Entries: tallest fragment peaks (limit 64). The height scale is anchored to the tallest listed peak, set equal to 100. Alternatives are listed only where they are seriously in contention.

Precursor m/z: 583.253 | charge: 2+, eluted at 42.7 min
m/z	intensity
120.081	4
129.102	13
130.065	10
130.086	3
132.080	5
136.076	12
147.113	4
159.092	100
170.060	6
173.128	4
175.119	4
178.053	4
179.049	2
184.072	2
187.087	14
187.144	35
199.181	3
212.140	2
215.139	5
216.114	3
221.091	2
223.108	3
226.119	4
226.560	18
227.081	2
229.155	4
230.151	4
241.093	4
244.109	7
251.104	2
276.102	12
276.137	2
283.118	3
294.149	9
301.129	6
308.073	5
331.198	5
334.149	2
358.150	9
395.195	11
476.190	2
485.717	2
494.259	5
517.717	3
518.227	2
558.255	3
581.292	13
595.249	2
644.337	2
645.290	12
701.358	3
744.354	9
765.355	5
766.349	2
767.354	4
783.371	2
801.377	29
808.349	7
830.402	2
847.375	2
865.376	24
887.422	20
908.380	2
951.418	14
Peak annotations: 147.11 y1; 294.15 y2; 395.20 y3; 558.26 y4; 645.29 y5; 808.35 y6; 865.38 y7; 301.13 b3; 358.15 b4; 129.10 y1-H2O; 130.09 y1-NH3; 230.15 y2-CH4SO; 276.14 y2-H2O; 331.20 y3-CH4SO; 494.26 y4-CH4SO; 581.29 y5-CH4SO; 744.35 y6-CH4SO; 801.38 y7-CH4SO; 847.38 y7-H2O; 517.72 y8-NH3^2; 283.12 b3-H2O; 216.11 int(GW-CO); 221.09 int(GY); 223.11 int(YS-CO); 244.11 int(GW); 251.10 int(YS); 136.08 immonium Y; 159.09 immonium W
Peptide: GGWGYSYTM[Oxidation]K
How sure: 99%
Molecular formula: C53H72N12O16S
Bonds covered: 7 of 9
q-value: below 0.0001
Neutral mass: 1164.491 Da
Specificity: one end was not made by the enzyme
Order not fixed by the main ion series: G1-W3

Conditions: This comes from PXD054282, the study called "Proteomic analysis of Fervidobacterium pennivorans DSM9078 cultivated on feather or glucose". The material is from Fervidobacterium pennivorans DSM 9078. Recorded for this sample: strain: DSM 9078; genome: CP003260. Enzymatic digestion was performed using trypsin. Acquisition was done on Orbitrap Exploris 480.